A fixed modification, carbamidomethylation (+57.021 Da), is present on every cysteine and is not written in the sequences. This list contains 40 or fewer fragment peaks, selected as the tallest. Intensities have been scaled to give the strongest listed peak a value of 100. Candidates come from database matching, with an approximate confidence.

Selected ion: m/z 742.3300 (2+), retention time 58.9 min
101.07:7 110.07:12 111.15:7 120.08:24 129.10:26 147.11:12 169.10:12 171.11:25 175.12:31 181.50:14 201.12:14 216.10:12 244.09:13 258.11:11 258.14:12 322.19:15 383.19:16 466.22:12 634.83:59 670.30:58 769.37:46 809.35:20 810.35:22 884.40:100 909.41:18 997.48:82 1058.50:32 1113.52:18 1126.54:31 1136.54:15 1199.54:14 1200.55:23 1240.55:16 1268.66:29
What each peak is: 175.12 [y1 +R], 322.19 [y2 +F], 670.30 [y5 +CST], 769.37 [y6 +V], 884.40 [y7 +D], 997.48 [y8 +L], 1126.54 [y9 +E], 1240.55 [y10 +N], 244.09 [b3 +GDA], 216.10 [a3], 120.08 [F immonium]
Assignment: GDANELDVCSTFR
P(correct): 0.99
Elemental formula: C60H94N18O24S
Monoisotopic mass: 1482.6409 Da
Precursor error: +3.1 ppm
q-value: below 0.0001
Measured neutral mass: 1482.645 Da

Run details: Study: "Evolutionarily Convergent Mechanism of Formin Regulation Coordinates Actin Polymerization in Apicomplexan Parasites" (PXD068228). Species of origin: Toxoplasma gondii ME49. The sample: strain: ME49; extract: in-gel tryptic digest. Protease for the digest: trypsin. Acquisition was done on Orbitrap Eclipse.